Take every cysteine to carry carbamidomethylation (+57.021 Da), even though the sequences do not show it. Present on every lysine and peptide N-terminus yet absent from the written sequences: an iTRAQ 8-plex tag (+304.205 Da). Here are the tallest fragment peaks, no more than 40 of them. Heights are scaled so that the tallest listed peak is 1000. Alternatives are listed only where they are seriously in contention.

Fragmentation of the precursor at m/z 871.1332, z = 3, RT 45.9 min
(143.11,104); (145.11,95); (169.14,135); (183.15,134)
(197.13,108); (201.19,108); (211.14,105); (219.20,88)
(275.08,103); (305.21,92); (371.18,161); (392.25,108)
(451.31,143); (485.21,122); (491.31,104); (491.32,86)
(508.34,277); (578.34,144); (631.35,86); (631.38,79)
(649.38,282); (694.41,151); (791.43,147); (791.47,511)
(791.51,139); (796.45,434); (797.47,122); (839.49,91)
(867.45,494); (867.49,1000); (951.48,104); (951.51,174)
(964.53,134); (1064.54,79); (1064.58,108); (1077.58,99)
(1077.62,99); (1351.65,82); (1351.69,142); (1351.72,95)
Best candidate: SVSAFAPICNPVLCPWGK, probability 99%
PTMs: only the fixed ones; Formula: C105[13C]14H187N29[15N]2O30S2; Residues the ladder does not order: C9-N10, P11-V12
Fragment assignments:
y1 451.31
y2 508.34
y3 694.41
y4 791.47
y5 951.51
y6 1064.58
b1 392.25
b2 491.31
b3 578.34
b4 649.38
b5 796.45
b6 867.49
b7 964.53
b8 1077.62
b10 1351.69
b4-H2O 631.38
a6 839.49
int PV 197.13
int PI 211.14
int CN 275.08
int PICN 485.21

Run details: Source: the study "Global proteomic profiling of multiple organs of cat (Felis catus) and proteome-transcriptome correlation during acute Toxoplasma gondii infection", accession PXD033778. The sample is from Felis catus. Recorded for this sample: time: 7 days post-infection. Protein digestion was performed with trypsin. Spectra from TripleTOF 5600.